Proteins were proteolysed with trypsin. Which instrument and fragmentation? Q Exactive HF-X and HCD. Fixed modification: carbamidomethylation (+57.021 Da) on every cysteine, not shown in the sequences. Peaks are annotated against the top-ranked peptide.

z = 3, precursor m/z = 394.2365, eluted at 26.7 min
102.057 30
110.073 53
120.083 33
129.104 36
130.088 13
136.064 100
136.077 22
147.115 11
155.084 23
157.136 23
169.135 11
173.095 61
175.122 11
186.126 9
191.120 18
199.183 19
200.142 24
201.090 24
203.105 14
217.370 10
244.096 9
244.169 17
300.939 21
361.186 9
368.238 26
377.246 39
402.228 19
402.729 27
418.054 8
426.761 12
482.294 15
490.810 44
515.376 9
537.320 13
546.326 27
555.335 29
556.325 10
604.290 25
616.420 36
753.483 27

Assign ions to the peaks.
147.115 [y1+ +K]; 515.376 [y4+ +IVR]; 616.420 [y5+ +T]; 753.483 [y6+ +H]; 377.246 [y6++]; 490.810 [y8++ +NI]; 555.335 [y9++ +E]; 201.090 [b2+ +AE]; 129.104 [y1-H2O+]; 130.088 [y1-NH3+]; 368.238 [y6-H2O++]; 482.294 [y8-NH3++]; 546.326 [y9-H2O++]; 173.095 [a2+]; 244.096 [internal-EN]; 102.057 [Imm-E]; 110.073 [Imm-H]

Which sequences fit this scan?
AENIHTIVRK
Certainty: very strong, 99%
Close rivals: none close